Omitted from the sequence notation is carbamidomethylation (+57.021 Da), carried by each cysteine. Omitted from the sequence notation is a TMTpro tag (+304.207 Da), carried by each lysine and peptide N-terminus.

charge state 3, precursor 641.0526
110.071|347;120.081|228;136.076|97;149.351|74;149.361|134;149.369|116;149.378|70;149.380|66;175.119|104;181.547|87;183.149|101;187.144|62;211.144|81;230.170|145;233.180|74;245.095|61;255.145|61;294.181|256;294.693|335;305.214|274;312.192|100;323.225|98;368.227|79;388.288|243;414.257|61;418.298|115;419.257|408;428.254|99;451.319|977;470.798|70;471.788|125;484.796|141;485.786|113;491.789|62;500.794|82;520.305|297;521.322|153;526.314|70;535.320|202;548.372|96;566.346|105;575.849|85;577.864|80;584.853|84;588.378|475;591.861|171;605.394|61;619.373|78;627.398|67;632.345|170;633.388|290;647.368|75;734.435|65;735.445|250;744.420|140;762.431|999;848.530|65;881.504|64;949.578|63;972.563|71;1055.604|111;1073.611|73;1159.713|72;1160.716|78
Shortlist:
1. NTIEPLTLFHK	confident
PTMs: only the fixed ones; Molecular formula: C77[13C]14H147N17[15N]4O23; Calculated mass: 1920.1330 Da; Error: +1.6 ppm; Share of listed intensity explained: 62%; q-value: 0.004; Protein: Microtubule-associated protein 1A (Map1a, Q9QYR6); Residues: 182-192; Taxon: Mus musculus; Peptide ends: one end was not made by the enzyme
Annotation: 110.071 (Imm-H), 120.081 (Imm-F), 183.149 (internal-PL-CO), 211.144 (internal-PL), 294.181 (internal-PLT-H2O), 294.693 (y(2) 2+), 305.214 (tag ion), 312.192 (internal-PLT), 368.227 (y(3) 2+), 419.257 (b(1)), 451.319 (y(1)), 520.305 (b(2)), 588.378 (y(2)), 605.394 (a(3)), 633.388 (b(3)), 734.435 (a(4)), 735.445 (y(3)), 744.420 (b(4)-H2O), 762.431 (b(4)), 848.530 (y(4)), 949.578 (y(5)), 972.563 (b(6)), 1055.604 (b(7)-H2O), 1073.611 (b(7)), 1159.713 (y(7)), 1160.716 (y(7) 13C)

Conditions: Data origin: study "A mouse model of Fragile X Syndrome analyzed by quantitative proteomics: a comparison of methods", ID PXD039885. This sample is of Mus musculus origin. Cryopulverized cerebellum lysed by sonication, DTT/CAA, SP3 cleanup and on-bead Trypsin/LysC digestion; TMTpro labeling and high pH reverse phase fractionation; EASY-nLC 1200, 50 cm EASY-Spray column, Orbitrap Eclipse with MS2, SPS-MS3 or RTS-MS3 acquisition. Sample conditions: material: cerebellum; tmt mix: wild type and Fmr1 knockout. Proteolytic enzyme: trypsin. MS/MS on Orbitrap Eclipse, fragmentation by HCD.